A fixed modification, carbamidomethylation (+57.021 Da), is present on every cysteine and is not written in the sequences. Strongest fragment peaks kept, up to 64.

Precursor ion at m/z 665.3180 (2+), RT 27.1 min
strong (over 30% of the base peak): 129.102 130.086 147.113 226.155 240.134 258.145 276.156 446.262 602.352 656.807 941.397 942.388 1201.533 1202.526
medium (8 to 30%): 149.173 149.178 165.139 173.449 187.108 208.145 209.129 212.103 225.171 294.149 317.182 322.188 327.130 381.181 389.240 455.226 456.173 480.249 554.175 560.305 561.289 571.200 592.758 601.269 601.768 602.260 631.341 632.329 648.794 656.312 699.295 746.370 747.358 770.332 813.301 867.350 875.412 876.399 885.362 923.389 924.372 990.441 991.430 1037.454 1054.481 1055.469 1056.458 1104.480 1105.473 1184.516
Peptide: KPNDEDANGIEK [near certain]
Mods: none; Chemical formula: C54H88N16O23; Error: +0.5 ppm; Share of listed intensity explained: 66%; Backbone bonds with an ion: 11 of 11; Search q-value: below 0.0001; From protein: YARHG domain-containing protein (HMPREF0397_1238, D5RDF3); Species: Fusobacterium nucleatum; Observed mass: 1328.621 Da; Residues whose order the peaks leave open: none
What each peak is: y1 at 147.113, y2 at 276.156, y3 at 389.240, y4 at 446.262, y5 at 560.305, y6 at 631.341, y7 at 746.370, y8 at 875.412, y9 at 990.441, y10 at 1104.480, y11 at 1201.533, y11++ at 601.269, b2 at 226.155, b4 at 455.226, b6 at 699.295, b7 at 770.332, b9 at 941.397, b10 at 1054.481, y1-H2O at 129.102, y1-NH3 at 130.086, y2-H2O at 258.145, y11-NH3 at 1184.516, y11-NH3++ at 592.758, b2-H2O at 208.145, b2-NH3 at 209.129, b3-H2O at 322.188, b8-NH3 at 867.350, b9-H2O at 923.389, b9-NH3 at 924.372, b10-NH3 at 1037.454, precursor-H2O++ at 656.312, precursor-NH3++ at 656.807, PN internal at 212.103, PND internal at 327.130, PNDE internal at 456.173, PNDED internal at 571.200, y11 M+1 at 1202.526

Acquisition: Derived from Fusobacterium nucleatum subsp. nucleatum ATCC 23726. Sample conditions: strain: ATCC 23726; material: cells; genome: NZ_CP028109.1. Digested with trypsin. Fragment spectra were generated by HCD and measured on Orbitrap Fusion.